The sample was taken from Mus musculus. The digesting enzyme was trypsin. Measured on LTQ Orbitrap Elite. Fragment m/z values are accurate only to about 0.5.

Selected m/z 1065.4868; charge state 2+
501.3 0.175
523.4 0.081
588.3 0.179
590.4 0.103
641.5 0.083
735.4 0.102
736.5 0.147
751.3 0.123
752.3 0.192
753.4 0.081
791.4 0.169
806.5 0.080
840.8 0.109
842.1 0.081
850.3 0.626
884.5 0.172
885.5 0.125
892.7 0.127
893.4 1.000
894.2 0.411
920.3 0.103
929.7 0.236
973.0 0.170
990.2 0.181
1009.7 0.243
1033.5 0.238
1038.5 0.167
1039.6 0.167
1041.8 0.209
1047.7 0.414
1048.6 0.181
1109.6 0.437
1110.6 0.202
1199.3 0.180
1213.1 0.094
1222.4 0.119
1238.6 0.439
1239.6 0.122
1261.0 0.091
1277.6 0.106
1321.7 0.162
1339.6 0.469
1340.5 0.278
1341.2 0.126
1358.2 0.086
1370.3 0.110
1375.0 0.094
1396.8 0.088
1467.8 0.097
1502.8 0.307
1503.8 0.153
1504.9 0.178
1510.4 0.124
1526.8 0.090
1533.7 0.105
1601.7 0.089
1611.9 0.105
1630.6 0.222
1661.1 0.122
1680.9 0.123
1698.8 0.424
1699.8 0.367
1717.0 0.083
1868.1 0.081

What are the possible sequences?
SWASPVYTETDGTFSSTQR[Label:13C(6)15N(4)]
Confidence: 0.99

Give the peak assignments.
501.3 is y4, 588.3 is y5, 735.4 is y6, 791.4 is b7, 806.5 is b15-H2O++, 850.3 is y15++, 893.4 is y8, 1109.6 is y10, 1110.6 is y10 isotope, 1238.6 is y11, 1239.6 is y11 isotope, 1321.7 is y12-H2O, 1339.6 is y12, 1340.5 is y12 isotope, 1502.8 is y13, 1503.8 is y13 isotope, 1601.7 is y14, 1698.8 is y15, 1699.8 is y15 isotope

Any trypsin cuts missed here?
No site was missed.

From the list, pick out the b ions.
b7.

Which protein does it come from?
LIM domain only 7 (Lmo7, A0AAQ4VMW3), residues 290 to 308.

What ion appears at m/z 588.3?
That's y5 at m/z 588.3, in other words the last 5 residues (SSTQR), charge 1+.